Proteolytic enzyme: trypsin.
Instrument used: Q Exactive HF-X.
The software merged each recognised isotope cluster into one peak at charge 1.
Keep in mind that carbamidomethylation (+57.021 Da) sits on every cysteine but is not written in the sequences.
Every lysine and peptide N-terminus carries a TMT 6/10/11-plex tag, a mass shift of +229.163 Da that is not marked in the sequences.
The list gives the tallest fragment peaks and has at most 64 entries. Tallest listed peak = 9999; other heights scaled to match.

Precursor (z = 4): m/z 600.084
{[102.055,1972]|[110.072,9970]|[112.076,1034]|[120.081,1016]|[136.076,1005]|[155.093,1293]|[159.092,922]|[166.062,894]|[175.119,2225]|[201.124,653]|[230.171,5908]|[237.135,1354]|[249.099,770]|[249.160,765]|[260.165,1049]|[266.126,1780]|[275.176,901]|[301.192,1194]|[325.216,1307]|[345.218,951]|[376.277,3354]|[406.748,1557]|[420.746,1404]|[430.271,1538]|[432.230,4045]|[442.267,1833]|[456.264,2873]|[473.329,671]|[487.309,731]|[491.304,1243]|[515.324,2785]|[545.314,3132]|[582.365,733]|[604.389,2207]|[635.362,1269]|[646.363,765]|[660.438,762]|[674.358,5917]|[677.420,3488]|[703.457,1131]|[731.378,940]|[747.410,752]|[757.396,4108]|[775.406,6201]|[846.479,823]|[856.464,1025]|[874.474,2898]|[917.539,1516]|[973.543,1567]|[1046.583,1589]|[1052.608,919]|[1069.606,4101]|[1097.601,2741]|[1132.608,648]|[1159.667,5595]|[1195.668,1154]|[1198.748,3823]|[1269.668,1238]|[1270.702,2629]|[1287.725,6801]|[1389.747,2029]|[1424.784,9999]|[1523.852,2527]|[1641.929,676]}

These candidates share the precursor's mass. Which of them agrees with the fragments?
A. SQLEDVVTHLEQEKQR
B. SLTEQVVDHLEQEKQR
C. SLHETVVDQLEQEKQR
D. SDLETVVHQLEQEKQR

Best fit: D
b and y ions with a match: 5 for A, 5 for B, 6 for C and 14 for D.

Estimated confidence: very high
Explained peaks: imm. E (102.055); imm. H (110.072); y1 (175.119); internal TV (201.124); tag ion (230.171); internal VH (237.135); internal HQ (266.126); b2 (432.230); internal EK (487.309); b3 (545.314); y8-H2O++ (635.362); a4 (646.363); y3 (660.438); b4 (674.358); a5 (747.410); b5-H2O (757.396); b5 (775.406); a6 (846.479); b6-H2O (856.464); b6 (874.474); y5 (917.539); b7 (973.543); y6 (1046.583); y7 (1159.667); y8-NH3 (1270.702); y8 (1287.725); y9 (1424.784); y10 (1523.852)